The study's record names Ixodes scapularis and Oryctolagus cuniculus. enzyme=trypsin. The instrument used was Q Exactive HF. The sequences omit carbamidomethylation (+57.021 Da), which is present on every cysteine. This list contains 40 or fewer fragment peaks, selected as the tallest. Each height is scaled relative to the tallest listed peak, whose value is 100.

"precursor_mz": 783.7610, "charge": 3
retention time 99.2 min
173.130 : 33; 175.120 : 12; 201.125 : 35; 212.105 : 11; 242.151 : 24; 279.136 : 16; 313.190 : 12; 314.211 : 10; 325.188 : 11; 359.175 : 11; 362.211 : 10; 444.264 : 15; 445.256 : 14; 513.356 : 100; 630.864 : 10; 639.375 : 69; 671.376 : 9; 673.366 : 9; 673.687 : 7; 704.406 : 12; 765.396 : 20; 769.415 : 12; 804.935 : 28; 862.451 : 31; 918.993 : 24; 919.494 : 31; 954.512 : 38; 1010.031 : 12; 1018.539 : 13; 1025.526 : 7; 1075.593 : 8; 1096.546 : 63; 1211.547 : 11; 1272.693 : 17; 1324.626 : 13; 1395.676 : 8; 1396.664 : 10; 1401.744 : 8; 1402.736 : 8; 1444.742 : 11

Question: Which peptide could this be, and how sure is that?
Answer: SLLQALDAMEPPTRPTDKPLR (99%)

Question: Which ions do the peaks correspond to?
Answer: 175.120 = y1, 513.356 = y4, 639.375 = y11(2+), 769.415 = y13(2+), 804.935 = y14(2+), 862.451 = y15(2+), 918.993 = y16(2+), 954.512 = y17(2+), 1018.539 = y18(2+), 201.125 = b2, 314.211 = b3, 630.864 = y11-NH3(2+), 1010.031 = y18-NH3(2+), 173.130 = a2, 242.151 = int. LQ, 313.190 = int. LQA, 919.494 = y16(2+) iso1

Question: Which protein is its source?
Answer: Putative translation elongation factor ef-1 alpha/tu (A0A4D5S5M0, Ixodes scapularis), residues 227 to 247 (shared; other genes: 2).

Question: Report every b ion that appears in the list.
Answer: b2 and b3.

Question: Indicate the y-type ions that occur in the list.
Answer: y1, y4, y11, y13, y14, y15, y16, y17 and y18.